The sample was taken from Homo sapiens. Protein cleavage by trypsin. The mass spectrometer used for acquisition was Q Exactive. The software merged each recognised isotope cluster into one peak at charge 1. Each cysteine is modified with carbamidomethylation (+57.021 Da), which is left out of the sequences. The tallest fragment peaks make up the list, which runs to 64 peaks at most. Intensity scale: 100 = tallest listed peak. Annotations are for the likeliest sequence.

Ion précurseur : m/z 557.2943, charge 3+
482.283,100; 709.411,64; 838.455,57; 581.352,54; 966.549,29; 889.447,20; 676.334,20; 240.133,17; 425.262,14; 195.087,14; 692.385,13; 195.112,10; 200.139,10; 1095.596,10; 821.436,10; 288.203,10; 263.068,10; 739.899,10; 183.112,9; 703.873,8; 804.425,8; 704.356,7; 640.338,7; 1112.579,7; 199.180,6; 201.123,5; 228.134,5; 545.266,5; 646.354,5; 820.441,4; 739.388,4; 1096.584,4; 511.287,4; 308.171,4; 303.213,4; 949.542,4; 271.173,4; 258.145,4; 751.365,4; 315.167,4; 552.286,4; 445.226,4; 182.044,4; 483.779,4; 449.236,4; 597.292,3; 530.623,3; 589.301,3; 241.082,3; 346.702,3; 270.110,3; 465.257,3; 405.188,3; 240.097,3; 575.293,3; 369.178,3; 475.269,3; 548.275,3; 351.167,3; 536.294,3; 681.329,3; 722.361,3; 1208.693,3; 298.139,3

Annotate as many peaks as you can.
- 288.203: y2
- 425.262: y3
- 482.283: y4
- 581.352: y5
- 709.411: y6
- 838.455: y7
- 966.549: y8
- 483.779: y8(2+)
- 1095.596: y9
- 200.139: b2
- 315.167: b3
- 575.293: b5
- 545.266: b9(2+)
- 271.173: y2-NH3
- 465.257: y4-NH3
- 692.385: y6-NH3
- 820.441: y7-H2O
- 821.436: y7-NH3
- 475.269: y8-NH3(2+)
- 183.112: b2-NH3
- 298.139: b3-NH3
- 511.287: b5-CH4SO
- 195.087: int. GH
- 228.134: int. QV
- 240.133: int. EK-H2O
- 258.145: int. EK
- 263.068: int. DM[Oxidation]
- 308.171: int. GHI

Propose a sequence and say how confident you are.
1) KADM[Oxidation]LEKEQVGHIR - almost certain

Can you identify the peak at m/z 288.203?
The peak at m/z 288.203 is y2: the last 2 residues (IR), charge 1+.

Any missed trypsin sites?
Cleavage did not occur after K1 and K7; the total is 2.